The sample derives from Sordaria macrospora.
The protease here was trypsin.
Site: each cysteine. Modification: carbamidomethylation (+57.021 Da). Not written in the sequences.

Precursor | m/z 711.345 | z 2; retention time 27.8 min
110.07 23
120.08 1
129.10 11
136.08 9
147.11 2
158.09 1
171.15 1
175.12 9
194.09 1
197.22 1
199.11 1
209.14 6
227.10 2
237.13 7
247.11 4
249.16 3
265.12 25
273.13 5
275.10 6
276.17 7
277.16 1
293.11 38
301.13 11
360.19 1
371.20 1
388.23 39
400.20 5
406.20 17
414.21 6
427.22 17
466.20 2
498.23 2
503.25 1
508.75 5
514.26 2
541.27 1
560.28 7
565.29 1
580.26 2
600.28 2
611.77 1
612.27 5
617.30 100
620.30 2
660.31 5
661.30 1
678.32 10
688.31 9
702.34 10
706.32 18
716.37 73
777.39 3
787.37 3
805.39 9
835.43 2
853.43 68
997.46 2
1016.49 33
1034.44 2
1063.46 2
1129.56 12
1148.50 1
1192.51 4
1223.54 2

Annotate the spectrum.
y1 +R 175.12, y4 +GGV 388.23, y6 +GD 560.28, y7 +G 617.30, y8 +V 716.37, y9 +H 853.43, y9 2+ 427.22, y10 +Y 1016.49, y10 2+ 508.75, y11 +L 1129.56, y11 2+ 565.29, b2 +EY 293.11, b3 +L 406.20, b5 +YH 706.32, b6 +V 805.39, b11 1148.50, y1-NH3 158.09, y4-NH3 371.20, y7-NH3 600.28, b2-H2O 275.10, b5-H2O 688.31, b6-H2O 787.37, a2 265.12, a5 678.32, a6 777.39, precursor-H2O 2+ 702.34, internal HV-CO 209.14, internal HV 237.13, internal YL-CO 249.16, internal YH-CO 273.13, internal YL 277.16, internal YH 301.13, internal YHV 400.20, internal LYH 414.21, imm Y 136.08

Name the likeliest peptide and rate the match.
EYLYHVGGDGGVR [high]

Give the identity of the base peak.
m/z 617.30 is identified as y7, representing the last 7 residues (GGDGGVR), charge 1+.